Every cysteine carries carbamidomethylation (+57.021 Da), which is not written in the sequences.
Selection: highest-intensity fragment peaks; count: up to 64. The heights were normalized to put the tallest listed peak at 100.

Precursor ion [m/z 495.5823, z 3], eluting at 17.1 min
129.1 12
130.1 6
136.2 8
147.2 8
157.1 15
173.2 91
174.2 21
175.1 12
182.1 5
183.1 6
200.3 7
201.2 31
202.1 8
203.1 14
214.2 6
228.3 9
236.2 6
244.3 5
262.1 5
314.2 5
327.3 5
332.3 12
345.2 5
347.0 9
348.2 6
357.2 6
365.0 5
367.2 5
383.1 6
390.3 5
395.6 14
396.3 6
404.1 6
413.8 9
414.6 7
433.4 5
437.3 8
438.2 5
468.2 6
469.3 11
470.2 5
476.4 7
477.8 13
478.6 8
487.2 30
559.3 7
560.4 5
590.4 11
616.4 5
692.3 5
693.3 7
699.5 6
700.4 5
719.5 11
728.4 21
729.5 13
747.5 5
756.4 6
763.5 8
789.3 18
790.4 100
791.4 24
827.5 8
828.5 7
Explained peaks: 129.1 [y(1)-H2O+]; 147.2 [y(1)+]; 203.1 [b(2)+]; 332.3 [b(3)+]; 345.2 [y(3)-NH3+]; 699.5 [y(13)++]; 728.4 [y(7)+]; 827.5 [y(8)+]
Rank 1: SDEVNLVATGHQSK
ID confidence: 0.99
PTMs: none
Monoisotopic mass: 1483.7267 Da
Intensity explained: 11%
Backbone bonds with an ion: 6 of 13
Species: Homo sapiens

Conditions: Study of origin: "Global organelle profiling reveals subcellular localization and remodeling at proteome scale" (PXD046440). The study's record names Homo sapiens and Human coronavirus OC43. Conditions of this sample: strain: HEK293; material: cells. The enzyme used for digestion was trypsin. MS instrument: Orbitrap Fusion Lumos | fragmentation: HCD. The fragment scans are low resolution (about ±0.5 m/z).